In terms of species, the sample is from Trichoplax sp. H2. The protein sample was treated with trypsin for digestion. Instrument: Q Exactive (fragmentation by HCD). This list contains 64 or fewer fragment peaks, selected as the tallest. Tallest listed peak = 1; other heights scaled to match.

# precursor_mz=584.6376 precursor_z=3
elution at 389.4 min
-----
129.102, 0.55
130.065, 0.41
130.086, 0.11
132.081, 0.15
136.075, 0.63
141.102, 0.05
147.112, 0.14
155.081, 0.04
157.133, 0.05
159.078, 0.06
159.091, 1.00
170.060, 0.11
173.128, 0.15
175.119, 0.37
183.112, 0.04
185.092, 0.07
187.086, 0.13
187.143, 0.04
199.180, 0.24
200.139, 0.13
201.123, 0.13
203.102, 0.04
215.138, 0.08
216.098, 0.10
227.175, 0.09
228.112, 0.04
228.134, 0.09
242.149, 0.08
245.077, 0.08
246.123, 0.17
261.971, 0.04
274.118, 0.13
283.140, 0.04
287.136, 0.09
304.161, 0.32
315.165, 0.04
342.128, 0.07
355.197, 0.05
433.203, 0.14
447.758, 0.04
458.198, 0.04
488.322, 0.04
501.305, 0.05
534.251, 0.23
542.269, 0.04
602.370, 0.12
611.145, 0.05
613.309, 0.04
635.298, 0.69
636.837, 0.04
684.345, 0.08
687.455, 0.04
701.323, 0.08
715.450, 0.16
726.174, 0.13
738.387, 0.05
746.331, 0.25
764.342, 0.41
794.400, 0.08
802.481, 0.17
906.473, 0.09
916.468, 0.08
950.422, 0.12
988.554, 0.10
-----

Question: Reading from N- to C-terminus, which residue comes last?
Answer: Arginine (R).

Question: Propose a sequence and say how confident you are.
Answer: KLFVGGLSWETTEER (0.99)

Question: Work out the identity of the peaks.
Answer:
| m/z | ion |
|---|---|
| 159.091 | imm. W |
| 173.128 | int. LS-CO |
| 175.119 | y1 |
| 183.112 | int. LS-H2O |
| 185.092 | int. TT-H2O |
| 201.123 | int. LS |
| 203.102 | int. TT |
| 228.134 | int. GGL |
| 246.123 | int. SW-CO |
| 274.118 | int. SW |
| 287.136 | y2-NH3 |
| 304.161 | y2 |
| 315.165 | int. GGLS |
| 433.203 | y3 |
| 488.322 | b4 |
| 534.251 | y4 |
| 602.370 | b6 |
| 635.298 | y5 |
| 687.455 | a7 |
| 715.450 | b7 |
| 746.331 | y6-H2O |
| 764.342 | y6 |
| 802.481 | b8 |
| 950.422 | y7 |
| 988.554 | b9 |

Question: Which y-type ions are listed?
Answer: y1, y2, y3, y4, y5, y6 and y7.

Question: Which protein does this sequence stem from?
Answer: RRM domain-containing protein (TRIADDRAFT_5340, B3RKY0, Trichoplax adhaerens), residues 4 to 18.

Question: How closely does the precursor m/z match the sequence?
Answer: By calculation the m/z is 584.6369, which means an error of +1.1 ppm.